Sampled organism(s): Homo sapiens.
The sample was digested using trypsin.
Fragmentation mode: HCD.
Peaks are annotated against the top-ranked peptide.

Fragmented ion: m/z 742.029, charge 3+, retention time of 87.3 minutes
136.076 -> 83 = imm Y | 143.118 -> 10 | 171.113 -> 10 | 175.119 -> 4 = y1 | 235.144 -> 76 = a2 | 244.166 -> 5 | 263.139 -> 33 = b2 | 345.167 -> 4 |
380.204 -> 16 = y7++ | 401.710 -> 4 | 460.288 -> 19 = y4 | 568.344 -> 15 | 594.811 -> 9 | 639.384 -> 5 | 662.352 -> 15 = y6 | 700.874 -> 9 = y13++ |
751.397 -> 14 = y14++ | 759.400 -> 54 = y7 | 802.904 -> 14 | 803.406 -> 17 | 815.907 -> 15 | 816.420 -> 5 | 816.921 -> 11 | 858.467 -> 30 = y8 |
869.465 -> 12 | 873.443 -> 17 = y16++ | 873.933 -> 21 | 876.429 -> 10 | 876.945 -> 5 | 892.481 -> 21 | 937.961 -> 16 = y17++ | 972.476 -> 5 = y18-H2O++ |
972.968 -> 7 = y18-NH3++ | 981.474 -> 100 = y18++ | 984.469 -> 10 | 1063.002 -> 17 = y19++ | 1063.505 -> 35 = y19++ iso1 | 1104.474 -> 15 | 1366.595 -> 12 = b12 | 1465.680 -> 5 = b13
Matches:
1) VYSEDETSRALDVPSDITAR, probability 99%
Chemical formula: C93H150N26O37; Monoisotopic mass: 2223.0655 Da; Matched intensity: 72%; Cleavages seen: 11 of 19; Organism: Homo sapiens; Order taken from the database: D5-E6, S8-D12, S15-D16, I17-A19